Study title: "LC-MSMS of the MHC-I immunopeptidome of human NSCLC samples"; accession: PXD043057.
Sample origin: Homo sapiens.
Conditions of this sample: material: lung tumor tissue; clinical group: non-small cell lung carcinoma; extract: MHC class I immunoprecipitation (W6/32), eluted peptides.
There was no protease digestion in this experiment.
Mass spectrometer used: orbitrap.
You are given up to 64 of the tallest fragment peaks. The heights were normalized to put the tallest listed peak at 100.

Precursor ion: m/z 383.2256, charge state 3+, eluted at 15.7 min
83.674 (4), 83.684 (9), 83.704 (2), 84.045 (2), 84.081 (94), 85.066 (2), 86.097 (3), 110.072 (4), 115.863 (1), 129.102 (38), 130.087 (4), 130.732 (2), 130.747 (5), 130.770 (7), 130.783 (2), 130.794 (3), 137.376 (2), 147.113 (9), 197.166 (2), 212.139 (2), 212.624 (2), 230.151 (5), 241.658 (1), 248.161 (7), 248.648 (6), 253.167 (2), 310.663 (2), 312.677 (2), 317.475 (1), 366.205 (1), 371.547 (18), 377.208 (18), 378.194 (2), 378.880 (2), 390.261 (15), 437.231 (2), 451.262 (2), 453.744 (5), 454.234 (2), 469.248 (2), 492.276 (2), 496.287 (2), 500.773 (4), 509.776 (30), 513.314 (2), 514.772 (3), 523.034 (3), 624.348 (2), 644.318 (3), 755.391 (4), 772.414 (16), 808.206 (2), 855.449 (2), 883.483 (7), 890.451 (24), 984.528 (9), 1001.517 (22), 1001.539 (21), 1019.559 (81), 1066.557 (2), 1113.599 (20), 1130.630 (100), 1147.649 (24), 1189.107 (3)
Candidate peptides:
1. KLRDQMKTK | confident, 99%
Modifications: none
Elemental formula: C48H90N16O14S
Mass error: +0.6 ppm
Bond coverage: 6 of 8
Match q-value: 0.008
Measured neutral mass: 1146.655 Da
Peak identities: imm(Q-NH3) 84.045, imm(K-NH3) 84.081, imm(L/I) 86.097, y1-H2O 129.102, y1-NH3 130.087, y1 147.113, y2-H2O 230.151, y2 248.161, b4-NH3^2 248.648, b5-NH3^2 312.677, b6-NH3^2 378.194, y7^2 453.744, b8-H2O^2 492.276, b4-NH3 496.287, b4 513.314, b5-NH3 624.348, b6-NH3 755.391, b6 772.414, b7-NH3 883.483, b8-NH3 984.528, y8 1019.559